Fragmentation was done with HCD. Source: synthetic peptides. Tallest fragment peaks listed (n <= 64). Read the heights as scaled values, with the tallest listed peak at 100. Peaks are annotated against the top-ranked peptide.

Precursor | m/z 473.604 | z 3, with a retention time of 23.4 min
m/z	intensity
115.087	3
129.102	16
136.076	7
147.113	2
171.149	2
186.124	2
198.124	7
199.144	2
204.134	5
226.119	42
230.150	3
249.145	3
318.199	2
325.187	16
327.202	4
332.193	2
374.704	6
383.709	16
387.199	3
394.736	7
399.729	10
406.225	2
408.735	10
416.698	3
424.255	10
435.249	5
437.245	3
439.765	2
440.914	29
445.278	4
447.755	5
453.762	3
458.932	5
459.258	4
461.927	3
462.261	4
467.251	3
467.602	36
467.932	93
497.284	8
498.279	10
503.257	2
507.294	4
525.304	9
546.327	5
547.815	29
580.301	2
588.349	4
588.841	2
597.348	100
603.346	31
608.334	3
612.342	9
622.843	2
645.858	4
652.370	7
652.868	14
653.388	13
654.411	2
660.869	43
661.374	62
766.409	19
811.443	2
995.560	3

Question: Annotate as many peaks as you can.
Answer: 597.348 y11(2+), 467.932 precursor-NH3(3+), 661.374 y12(2+), 226.119 b2, 467.602 precursor-H2O(3+), 603.346 y6, 547.815 y10(2+), 766.409 y7, 129.102 y1-H2O, 383.709 y7(2+), 325.187 b3, 652.868 y12-NH3(2+), 399.729 b7-H2O(2+), 498.279 y9(2+), 424.255 b4, 408.735 b7(2+), 525.304 b5, 652.370 y12-H2O(2+), 136.076 immonium Y, 198.124 a2, 374.704 y7-H2O(2+), 546.327 y5, 447.755 y8(2+), 204.134 y2, 507.294 b5-H2O, 445.278 y4, 327.202 b6(2+), 230.150 int. TK, 995.560 y9, 437.245 b8(2+), 608.334 b11(2+), 588.841 y11-NH3(2+), 332.193 y3, 147.113 y1, 186.124 y2-H2O, 318.199 b6-H2O(2+), 199.144 int. VV, 171.149 int. VV-CO

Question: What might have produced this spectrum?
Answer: PQVVTKYGTLQGK 99%

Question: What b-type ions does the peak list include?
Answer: b2, b3, b4, b5, b6, b7, b8 and b11.

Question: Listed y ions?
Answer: y1, y2, y3, y4, y5, y6, y7, y8, y9, y10, y11 and y12.